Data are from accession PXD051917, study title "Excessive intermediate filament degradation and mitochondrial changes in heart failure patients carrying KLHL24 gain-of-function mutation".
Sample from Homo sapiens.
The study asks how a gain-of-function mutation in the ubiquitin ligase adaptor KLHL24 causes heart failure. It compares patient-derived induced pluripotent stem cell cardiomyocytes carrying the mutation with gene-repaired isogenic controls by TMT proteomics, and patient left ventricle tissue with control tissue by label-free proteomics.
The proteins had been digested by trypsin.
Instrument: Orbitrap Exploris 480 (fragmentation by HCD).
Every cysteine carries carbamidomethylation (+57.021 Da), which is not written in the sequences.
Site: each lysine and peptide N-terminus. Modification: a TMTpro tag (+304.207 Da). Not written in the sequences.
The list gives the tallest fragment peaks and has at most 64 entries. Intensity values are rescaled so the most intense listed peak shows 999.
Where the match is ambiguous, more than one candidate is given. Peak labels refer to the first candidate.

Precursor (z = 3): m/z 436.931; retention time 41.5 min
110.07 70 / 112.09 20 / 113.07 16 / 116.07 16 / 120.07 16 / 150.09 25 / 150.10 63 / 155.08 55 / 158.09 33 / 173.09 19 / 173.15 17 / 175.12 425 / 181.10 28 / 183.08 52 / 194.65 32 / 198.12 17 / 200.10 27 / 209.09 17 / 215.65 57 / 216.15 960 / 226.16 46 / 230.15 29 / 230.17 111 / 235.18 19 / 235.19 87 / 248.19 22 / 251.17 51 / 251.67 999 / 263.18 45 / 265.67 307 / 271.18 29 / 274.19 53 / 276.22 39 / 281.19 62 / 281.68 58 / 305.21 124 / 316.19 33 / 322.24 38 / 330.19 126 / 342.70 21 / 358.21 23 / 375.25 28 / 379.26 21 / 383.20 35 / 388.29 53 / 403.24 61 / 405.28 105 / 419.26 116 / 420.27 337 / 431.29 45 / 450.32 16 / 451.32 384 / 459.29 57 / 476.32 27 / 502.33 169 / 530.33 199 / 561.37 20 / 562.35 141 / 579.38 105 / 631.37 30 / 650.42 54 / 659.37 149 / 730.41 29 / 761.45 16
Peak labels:
- y1 +K, 451.32
- y1++, 226.16
- y3 +AG, 579.38
- y4 +A, 650.42
- b3 +GAP, 530.33
- b4 +E, 659.37
- b5 +A, 730.41
- y3-H2O, 561.37
- y3-NH3, 562.35
- y3-NH3++, 281.68
- y5-H2O, 761.45
- a2, 405.28
- a3, 502.33
- a4, 631.37
- internal AAG, 200.10
- whole tag, 305.21
Candidate sequences: {"GAPEAAGK": 0.55, "GAPAEAGK": 0.15, "other": 0.30}
Measured neutral mass: 1307.771 Da